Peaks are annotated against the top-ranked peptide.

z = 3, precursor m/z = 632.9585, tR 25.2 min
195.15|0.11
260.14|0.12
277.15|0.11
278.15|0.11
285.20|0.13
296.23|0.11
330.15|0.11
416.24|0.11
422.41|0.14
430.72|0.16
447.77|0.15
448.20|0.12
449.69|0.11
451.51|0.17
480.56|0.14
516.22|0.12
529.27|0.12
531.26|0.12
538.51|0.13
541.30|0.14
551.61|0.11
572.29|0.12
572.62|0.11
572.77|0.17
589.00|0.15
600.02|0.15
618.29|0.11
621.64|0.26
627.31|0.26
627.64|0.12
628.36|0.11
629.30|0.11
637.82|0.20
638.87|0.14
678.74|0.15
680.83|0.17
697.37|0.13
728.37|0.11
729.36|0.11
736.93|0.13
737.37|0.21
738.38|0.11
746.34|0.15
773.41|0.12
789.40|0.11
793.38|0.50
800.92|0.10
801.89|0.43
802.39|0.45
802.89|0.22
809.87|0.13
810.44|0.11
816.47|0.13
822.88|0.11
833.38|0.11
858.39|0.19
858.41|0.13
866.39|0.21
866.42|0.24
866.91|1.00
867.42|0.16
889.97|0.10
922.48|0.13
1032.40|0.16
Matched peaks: 277.15 y2-H2O, 285.20 b2, 416.24 b3, 430.72 b7++, 531.26 b4, 627.31 precursor-H2O+++, 680.83 b12++, 728.37 b6-H2O or b13-H2O++, 737.37 y6 or b13++, 746.34 b6, 801.89 b14++, 866.42 b15++, 922.48 y8, 1032.40 b9
Putative peptide: RQMDTNNDGKLSLEEF
Estimated probability: 0.99
Competing matches: none in contention
Modifications: none
Theoretical neutral mass: 1895.8683 Da
Precursor error: -7.7 ppm
Share of listed intensity explained: 23%
Cleavages seen: 10 of 15

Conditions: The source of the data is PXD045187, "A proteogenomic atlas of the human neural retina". Sample: Homo sapiens. Conditions of this sample: material: neural retina; clinical group: healthy (no visual impairment). The sample was digested using chymotrypsin. Instrument = timsTOF Pro 2. MS2 resolution: low (0.5 m/z tolerance).